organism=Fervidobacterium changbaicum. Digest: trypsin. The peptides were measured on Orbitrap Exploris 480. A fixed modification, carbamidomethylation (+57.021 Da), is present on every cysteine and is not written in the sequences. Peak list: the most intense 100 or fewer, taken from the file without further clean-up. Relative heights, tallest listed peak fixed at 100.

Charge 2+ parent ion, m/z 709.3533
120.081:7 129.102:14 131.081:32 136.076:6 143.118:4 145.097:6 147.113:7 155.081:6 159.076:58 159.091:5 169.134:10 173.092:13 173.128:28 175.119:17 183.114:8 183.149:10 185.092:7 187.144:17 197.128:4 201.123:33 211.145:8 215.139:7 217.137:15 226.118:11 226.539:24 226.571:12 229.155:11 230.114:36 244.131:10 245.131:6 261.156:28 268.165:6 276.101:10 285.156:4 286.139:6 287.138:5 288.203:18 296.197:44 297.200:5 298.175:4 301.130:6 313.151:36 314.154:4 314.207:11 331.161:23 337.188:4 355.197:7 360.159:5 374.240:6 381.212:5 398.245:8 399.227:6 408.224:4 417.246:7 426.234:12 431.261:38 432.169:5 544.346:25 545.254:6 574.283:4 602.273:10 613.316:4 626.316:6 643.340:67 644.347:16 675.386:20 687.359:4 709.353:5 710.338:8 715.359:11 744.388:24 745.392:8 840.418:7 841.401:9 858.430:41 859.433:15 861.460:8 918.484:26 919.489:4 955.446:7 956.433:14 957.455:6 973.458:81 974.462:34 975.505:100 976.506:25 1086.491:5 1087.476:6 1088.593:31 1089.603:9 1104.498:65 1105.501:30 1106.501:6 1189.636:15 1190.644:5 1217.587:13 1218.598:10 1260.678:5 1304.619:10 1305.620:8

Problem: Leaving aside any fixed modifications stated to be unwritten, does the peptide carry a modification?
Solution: None.

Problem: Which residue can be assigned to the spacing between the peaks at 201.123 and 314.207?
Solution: The gap amounts to 113.084; the matching residue is leucine or isoleucine (L/I) at residue mass 113.084.

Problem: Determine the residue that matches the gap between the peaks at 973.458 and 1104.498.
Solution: They sit 131.040 apart, and that matches methionine (M) (residue mass 131.040).

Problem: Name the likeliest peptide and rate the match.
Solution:
1) LSLMDNTPEEIR | 99%

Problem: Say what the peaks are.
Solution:
175.119	y1+
288.203	y2+
417.246	y3+
643.340	y5+
744.388	y6+
858.430	y7+
973.458	y8+
1104.498	y9+
1217.587	y10+
1304.619	y11+
201.123	b2+
314.207	b3+
626.316	y5-NH3+
840.418	y7-H2O+
841.401	y7-NH3+
955.446	y8-H2O+
956.433	y8-NH3+
1086.491	y9-H2O+
1087.476	y9-NH3+
183.114	b2-H2O+
296.197	b3-H2O+
173.128	a2+
709.353	precursor++
313.151	NTP internal
360.159	LMD internal
297.200	b3-H2O+ iso1
314.154	NTP internal iso1
644.347	y5+ iso1
745.392	y6+ iso1
859.433	y7+ iso1
974.462	y8+ iso1
1105.501	y9+ iso1
1106.501	y9+ iso2
1218.598	y10+ iso1
1305.620	y11+ iso1

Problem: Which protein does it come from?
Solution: Ornithine carbamoyltransferase (argF, A0ABX5QQI8), residues 11 to 22.

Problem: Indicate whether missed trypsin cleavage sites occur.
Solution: It has none.